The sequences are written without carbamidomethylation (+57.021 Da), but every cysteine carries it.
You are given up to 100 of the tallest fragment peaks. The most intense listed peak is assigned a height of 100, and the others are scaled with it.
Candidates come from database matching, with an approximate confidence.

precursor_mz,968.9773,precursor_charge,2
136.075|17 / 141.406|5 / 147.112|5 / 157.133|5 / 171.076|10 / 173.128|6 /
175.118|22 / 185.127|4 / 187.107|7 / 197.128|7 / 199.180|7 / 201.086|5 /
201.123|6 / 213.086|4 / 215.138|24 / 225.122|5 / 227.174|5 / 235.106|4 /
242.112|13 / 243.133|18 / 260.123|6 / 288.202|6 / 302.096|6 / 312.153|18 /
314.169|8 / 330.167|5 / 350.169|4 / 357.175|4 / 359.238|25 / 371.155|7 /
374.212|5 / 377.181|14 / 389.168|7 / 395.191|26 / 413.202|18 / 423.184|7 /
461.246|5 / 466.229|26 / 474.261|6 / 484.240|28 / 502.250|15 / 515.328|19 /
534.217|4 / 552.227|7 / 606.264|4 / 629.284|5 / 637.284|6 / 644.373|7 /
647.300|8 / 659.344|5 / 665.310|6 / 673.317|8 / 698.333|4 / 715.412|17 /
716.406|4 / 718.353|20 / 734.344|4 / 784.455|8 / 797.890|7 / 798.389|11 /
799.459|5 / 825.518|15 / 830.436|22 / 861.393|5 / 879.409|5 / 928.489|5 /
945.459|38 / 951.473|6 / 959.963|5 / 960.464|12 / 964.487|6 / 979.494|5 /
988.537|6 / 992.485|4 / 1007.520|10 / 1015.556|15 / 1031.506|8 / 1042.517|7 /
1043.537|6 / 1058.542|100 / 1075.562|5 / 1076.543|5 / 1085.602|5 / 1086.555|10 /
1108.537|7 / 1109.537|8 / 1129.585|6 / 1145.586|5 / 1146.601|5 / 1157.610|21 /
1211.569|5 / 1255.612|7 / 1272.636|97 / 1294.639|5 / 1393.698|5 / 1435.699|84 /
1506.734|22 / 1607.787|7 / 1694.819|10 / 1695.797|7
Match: EISTAYN(+0.98)VLDDEAGVALR - almost certain
Molecular formula: C83H133N21O32
Error: -1.3 ppm
Intensity explained: 65%
Bond coverage: 14 of 17
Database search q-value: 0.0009
Assignments: y10+ (1058.542), y12+ (1272.636), y13+ (1435.699), y9+ (945.459), b5-H2O+ (484.240), y3+ (359.238), a2+ (215.138), y1+ (175.118), y8+ (830.436), y14+ (1506.734), y11+ (1157.610), y13++ (718.353), y5+ (515.328), b3-H2O+ (312.153), b4-H2O+ (413.202), b2+ (243.133), immonium Y (136.075), y7+ (715.412), b5+ (502.250), internal STA-H2O (242.112), prec-NH3++ (960.464), y16+ (1694.819), b6-H2O+ (647.300), internal STAY (423.184), y12-NH3+ (1255.612), y15+ (1607.787), internal IS (201.123), internal STA (260.123), internal IS-CO (173.128), y2+ (288.202), b6+ (665.310), b8-H2O+ (861.393), b8+ (879.409), b2-H2O+ (225.122), b3+ (330.167), prec-H2O++ (959.963), internal EA (201.086), internal AL-CO (157.133), internal EAGV (357.175), internal AY (235.106), internal AL (185.127), b9+ (992.485)

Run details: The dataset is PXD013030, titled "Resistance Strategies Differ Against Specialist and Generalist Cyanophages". Experimental condition: organism: Synechococcus; treatment: cyanophage infection. Enzyme used for proteolysis: trypsin. These are HCD spectra acquired on Q Exactive.